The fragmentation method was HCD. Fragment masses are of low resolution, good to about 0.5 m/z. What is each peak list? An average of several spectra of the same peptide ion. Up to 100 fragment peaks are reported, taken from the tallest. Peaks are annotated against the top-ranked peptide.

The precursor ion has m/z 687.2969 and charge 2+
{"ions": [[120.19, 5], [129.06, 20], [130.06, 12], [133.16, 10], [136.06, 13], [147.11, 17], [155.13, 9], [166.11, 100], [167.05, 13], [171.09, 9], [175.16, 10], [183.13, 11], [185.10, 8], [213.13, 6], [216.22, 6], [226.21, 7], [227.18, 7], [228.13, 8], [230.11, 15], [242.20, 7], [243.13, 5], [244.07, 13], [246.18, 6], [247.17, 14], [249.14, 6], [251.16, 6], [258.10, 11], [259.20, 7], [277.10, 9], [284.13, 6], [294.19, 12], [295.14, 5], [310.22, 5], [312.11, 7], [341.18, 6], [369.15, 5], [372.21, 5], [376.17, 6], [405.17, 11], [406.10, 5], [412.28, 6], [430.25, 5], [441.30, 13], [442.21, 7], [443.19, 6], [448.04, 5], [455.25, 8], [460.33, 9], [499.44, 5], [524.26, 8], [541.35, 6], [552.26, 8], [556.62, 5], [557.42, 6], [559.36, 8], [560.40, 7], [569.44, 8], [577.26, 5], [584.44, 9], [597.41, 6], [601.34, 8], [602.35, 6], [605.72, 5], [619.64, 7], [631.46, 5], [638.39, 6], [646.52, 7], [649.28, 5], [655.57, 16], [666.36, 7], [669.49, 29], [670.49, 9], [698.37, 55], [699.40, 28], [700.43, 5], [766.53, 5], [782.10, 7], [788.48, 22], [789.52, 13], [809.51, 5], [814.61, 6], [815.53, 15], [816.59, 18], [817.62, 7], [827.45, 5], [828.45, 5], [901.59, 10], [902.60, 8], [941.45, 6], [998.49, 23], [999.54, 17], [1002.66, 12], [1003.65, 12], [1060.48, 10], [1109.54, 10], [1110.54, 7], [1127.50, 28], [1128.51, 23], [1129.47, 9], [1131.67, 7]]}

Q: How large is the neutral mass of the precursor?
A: The neutral mass is 1372.579 Da, from (m/z − 1.00728) × 2.

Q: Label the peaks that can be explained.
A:
698.37  y5
699.40  y5 M+1
1127.50  y9
998.49  y8
1128.51  y9 M+1
129.06  y1-H2O
999.54  y8 M+1
147.11  y1
247.17  b2
441.30  y3
294.19  y2
405.17  a4
1109.54  y9-H2O
601.34  y4
376.17  b3
941.45  y7
827.45  y6
120.19  immonium F

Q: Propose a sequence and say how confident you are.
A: VM(+15.99)EGNEPC(+57.02)FFK
Est. probability: 99%